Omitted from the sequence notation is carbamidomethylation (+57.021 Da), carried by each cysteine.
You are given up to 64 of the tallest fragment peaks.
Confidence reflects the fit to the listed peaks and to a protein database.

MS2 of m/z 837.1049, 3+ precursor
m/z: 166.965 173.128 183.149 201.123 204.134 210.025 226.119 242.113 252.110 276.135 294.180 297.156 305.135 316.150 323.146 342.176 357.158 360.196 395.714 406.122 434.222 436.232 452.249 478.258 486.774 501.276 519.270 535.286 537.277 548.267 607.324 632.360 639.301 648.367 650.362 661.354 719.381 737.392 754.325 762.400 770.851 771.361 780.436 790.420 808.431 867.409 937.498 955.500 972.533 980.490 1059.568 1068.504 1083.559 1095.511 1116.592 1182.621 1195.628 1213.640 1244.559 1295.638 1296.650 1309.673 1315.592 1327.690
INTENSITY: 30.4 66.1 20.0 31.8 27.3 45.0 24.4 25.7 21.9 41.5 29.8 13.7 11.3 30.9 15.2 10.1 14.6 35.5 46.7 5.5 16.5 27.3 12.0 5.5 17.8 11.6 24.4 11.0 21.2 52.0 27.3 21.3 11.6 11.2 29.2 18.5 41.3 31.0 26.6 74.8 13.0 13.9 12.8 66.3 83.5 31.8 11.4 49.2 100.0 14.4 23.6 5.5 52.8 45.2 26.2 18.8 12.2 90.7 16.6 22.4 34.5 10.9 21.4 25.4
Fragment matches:
| m/z | ion |
|---|---|
| 204.134 | y2 +GK |
| 434.222 | y4 +TE |
| 548.267 | y5 +N |
| 661.354 | y6 +I |
| 762.400 | y7 +T |
| 972.533 | y9 +PI |
| 486.774 | y9^2 |
| 1059.568 | y10 +S |
| 1116.592 | y11 +G |
| 1213.640 | y12 +P |
| 607.324 | y12^2 |
| 1327.690 | y13 +N |
| 252.110 | b2 +HN |
| 323.146 | b3 +A |
| 436.232 | b4 +L |
| 537.277 | b5 +T |
| 650.362 | b6 +L |
| 737.392 | b7 +S |
| 808.431 | b8 +A |
| 955.500 | b9 +F |
| 478.258 | b9^2 |
| 1083.559 | b10 +Q |
| 1182.621 | b11 +V |
| 316.150 | y3-NH3 |
| 1195.628 | y12-H2O |
| 1309.673 | y13-H2O |
| 305.135 | b3-H2O |
| 519.270 | b5-H2O |
| 632.360 | b6-H2O |
| 719.381 | b7-H2O |
| 360.196 | b7-H2O^2 |
| 790.420 | b8-H2O |
| 395.714 | b8-H2O^2 |
| 937.498 | b9-H2O |
| 780.436 | a8 |
| 173.128 | internal LS-CO |
| 201.123 | internal LS |
| 242.113 | internal PGS |
| 276.135 | internal FQ |
| 342.176 | internal QVN |
| 452.249 | internal PGSPI |
Peptide: HNALTLSAFQVNPGSPITINTEGK, 99%
PTMs: none
Elemental formula: C110H177N31O36
Matched intensity: 74%
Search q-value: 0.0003
Precursor neutral mass: 2508.293 Da
Residues whose order the peaks leave open: H1-N2, P16-I17, T21-E22, G23-K24

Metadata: Source organism: Salmo salar. Recorded for this sample: material: blood plasma. Enzyme used for proteolysis: trypsin. Run on Q Exactive.